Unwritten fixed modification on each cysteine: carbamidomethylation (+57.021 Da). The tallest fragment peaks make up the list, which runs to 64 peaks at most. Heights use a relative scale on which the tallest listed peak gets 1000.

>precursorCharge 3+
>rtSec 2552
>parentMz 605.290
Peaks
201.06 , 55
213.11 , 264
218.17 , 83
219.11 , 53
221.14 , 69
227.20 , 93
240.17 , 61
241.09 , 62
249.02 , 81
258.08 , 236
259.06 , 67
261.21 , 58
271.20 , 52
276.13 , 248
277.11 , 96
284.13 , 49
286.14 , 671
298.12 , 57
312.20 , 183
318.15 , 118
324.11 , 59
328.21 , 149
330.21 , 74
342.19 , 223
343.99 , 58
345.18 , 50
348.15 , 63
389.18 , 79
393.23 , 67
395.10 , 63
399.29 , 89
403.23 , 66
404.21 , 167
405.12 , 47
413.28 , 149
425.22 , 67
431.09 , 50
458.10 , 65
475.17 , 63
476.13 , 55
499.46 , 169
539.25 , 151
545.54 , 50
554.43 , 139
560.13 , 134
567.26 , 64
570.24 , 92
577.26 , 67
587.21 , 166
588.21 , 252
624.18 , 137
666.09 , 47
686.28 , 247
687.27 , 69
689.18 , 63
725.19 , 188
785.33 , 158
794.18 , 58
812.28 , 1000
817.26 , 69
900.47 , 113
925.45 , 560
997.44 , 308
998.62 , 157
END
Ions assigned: y2+ 312.20, y3+ 425.22, y4+ 539.25, y5+ 686.28, y6+ 785.33, y6++ 393.23, y7+ 900.47, y8+ 997.44, y8++ 499.46, b2+ 213.11, b3+ 342.19, b4+ 413.28, b5+ 560.13, b6+ 689.18, b7+ 817.26, y9-H2O++ 554.43, b3-H2O+ 324.11, b4-H2O+ 395.10, y5+ 13C 687.27, y8+ 13C 998.62
Best hit: DPEAFEQPDVFNIHR [very strong]
Modified residues: none
Elemental formula: C81H116N22O26
Cleavages seen: 12 of 14
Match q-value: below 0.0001
Species: Bacillus subtilis
Measured neutral mass: 1812.848 Da

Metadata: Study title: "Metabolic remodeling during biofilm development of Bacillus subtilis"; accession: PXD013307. The sample under study is from Bacillus subtilis subsp. subtilis NCIB 3610 = ATCC 6051 = DSM 10. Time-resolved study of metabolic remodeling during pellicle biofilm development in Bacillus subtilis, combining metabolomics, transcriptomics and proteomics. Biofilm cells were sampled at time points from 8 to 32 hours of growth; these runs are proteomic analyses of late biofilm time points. Recorded for this sample: strain: NCIB 3610; material: pellicle biofilm cells; time: 32 h. Digested with trypsin. Ions fragmented via HCD. Fragment tolerance: 0.5 m/z.